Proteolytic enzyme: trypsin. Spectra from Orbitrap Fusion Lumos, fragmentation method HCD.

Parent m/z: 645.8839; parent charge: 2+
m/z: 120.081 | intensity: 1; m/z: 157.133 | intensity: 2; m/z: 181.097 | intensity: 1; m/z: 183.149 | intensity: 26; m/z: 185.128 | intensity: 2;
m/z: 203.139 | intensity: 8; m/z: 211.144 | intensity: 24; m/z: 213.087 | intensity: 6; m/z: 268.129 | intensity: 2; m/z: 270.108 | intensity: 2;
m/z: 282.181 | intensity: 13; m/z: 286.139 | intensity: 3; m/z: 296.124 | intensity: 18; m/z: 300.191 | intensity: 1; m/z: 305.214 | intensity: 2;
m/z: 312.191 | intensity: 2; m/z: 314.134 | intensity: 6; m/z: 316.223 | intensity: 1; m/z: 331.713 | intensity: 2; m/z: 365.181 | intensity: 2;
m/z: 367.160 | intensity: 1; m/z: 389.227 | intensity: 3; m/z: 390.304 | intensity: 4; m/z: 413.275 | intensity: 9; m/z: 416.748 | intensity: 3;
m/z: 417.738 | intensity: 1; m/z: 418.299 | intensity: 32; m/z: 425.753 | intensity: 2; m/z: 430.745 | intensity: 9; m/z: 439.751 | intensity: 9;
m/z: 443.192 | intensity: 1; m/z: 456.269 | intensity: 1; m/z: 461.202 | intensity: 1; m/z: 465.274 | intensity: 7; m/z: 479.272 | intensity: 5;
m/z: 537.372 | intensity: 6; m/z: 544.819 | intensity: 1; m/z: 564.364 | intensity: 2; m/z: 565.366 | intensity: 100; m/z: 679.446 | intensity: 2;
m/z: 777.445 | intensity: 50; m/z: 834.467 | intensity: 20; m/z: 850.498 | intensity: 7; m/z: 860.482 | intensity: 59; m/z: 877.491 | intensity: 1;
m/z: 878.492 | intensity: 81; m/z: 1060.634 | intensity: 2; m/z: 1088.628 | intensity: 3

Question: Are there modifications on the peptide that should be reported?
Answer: Yes; a TMTpro tag on the N-terminus.

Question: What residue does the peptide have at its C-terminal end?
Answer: Leucine or isoleucine (L/I).

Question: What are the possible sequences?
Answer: [TMTpro]-LFPDTPLAL (0.99)

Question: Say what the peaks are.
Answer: 203.139 = y2 +AL | 316.223 = y3 +L | 413.275 = y4 +P | 418.299 = b1 +[TMTpro]-L | 565.366 = b2 +F | 777.445 = b4 +PD | 878.492 = b5 +T | 1088.628 = b7 +PL | 185.128 = y2-H2O | 860.482 = b5-H2O | 390.304 = a1 | 537.372 = a2 | 850.498 = a5 | 1060.634 = a7 | 183.149 = int(PL-CO) | 211.144 = int(PL) | 213.087 = int(PD) | 282.181 = int(PLA) | 296.124 = int(PDT-H2O) | 312.191 = int(TPL) | 314.134 = int(PDT) | 461.202 = int(FPDT) | 120.081 = F immonium | 305.214 = tag ion